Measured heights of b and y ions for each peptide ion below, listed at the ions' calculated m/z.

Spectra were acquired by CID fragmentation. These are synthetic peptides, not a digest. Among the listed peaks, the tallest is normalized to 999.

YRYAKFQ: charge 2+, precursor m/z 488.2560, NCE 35
147.08; 160 y1
277.64; 40 b4²⁺
294.14; 450 y2
320.17; 160 b2
341.69; 30 b5²⁺
406.72; 529 y6²⁺
415.22; 430 b6²⁺
422.24; 190 y3
483.24; 90 b3
493.28; 30 y4
554.27; 250 b4
656.34; 250 y5
682.37; 999 b5
812.44; 140 y6
829.44; 519 b6

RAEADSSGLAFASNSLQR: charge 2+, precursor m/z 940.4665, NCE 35
357.19; 70 b3
428.23; 40 b4
444.21; 20 b9²⁺
503.29; 30 y4
543.25; 679 b5
553.80; 10 y10²⁺
617.34; 20 y5
630.28; 20 b6
704.37; 50 y6
717.32; 20 b7
732.84; 20 b15²⁺
762.38; 90 y15²⁺
774.34; 30 b8
775.41; 60 y7
826.90; 20 y16²⁺
853.41; 30 b17²⁺
887.42; 100 b9
922.47; 330 y8
958.46; 80 b10
993.51; 60 y9
1105.53; 90 b11
1106.60; 60 y10
1163.62; 60 y11
1176.56; 100 b12
1250.65; 50 y12
1263.60; 20 b13
1337.68; 999 y13
1377.64; 50 b14
1452.71; 50 y14
1464.67; 20 b15
1523.74; 80 y15
1577.76; 20 b16
1652.79; 20 y16
1705.81; 70 b17
1723.82; 40 y17

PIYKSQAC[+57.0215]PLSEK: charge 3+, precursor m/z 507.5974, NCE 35
211.14; 80 b2
287.17; 20 y5²⁺
363.19; 30 y3
367.18; 20 y6²⁺
374.21; 20 b3
394.72; 20 b7²⁺
474.73; 50 b8²⁺
476.27; 20 y4
573.32; 200 y5
574.29; 100 y10²⁺
655.82; 999 y11²⁺
687.84; 20 b12²⁺
712.37; 180 y12²⁺
717.39; 20 b6
733.35; 50 y6
788.43; 20 b7
804.39; 40 y7
948.46; 20 b8
1019.48; 60 y9

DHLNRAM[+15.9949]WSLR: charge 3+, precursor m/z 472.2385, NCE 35
175.12; 24 y1
253.09; 345 b2
318.66; 24 b5²⁺
354.18; 24 b6²⁺
366.18; 119 b3
375.24; 24 y3
427.70; 59 b7²⁺
525.27; 274 y8²⁺
561.31; 48 y4
564.26; 12 b9²⁺
581.81; 999 y9²⁺
708.35; 12 y5
779.39; 12 y6

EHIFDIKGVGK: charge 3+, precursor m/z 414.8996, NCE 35
244.66; 11 y5²⁺
267.11; 22 b2
301.21; 999 y6²⁺
358.72; 22 y7²⁺
360.22; 98 y4
432.25; 130 y8²⁺
488.32; 130 y5
548.79; 22 b10²⁺
642.29; 174 b5

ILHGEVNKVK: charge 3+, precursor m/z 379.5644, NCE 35
147.11; 20 y1
227.18; 90 b2
246.18; 20 y2
275.65; 10 b5²⁺
294.20; 50 y5²⁺
325.19; 10 b6²⁺
364.23; 50 b3
374.28; 20 y3
387.23; 50 y7²⁺
455.76; 999 y8²⁺
488.32; 60 y4
495.79; 40 b9²⁺
512.30; 310 y9²⁺
550.30; 40 b5
587.39; 20 y5
649.37; 10 b6
773.45; 20 y7

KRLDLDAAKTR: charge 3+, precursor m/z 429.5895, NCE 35
143.11; 13 b2²⁺
175.12; 104 y1
202.63; 52 y3²⁺
238.15; 182 y4²⁺
257.16; 39 b4²⁺
273.67; 999 y5²⁺
276.17; 260 y2
285.20; 26 b2
313.70; 65 b5²⁺
331.19; 117 y6²⁺
371.22; 260 b6²⁺
387.73; 610 y7²⁺
398.29; 65 b3
404.26; 480 y3
406.73; 221 b7²⁺
442.25; 52 b8²⁺
475.30; 441 y4
501.78; 39 y9²⁺
506.30; 52 b9²⁺
513.31; 363 b4
546.34; 272 y5
556.82; 39 b10²⁺
579.83; 65 y10²⁺
626.40; 65 b5
661.36; 78 y6
741.43; 324 b6
774.45; 26 y7
812.46; 52 b7
883.50; 52 b8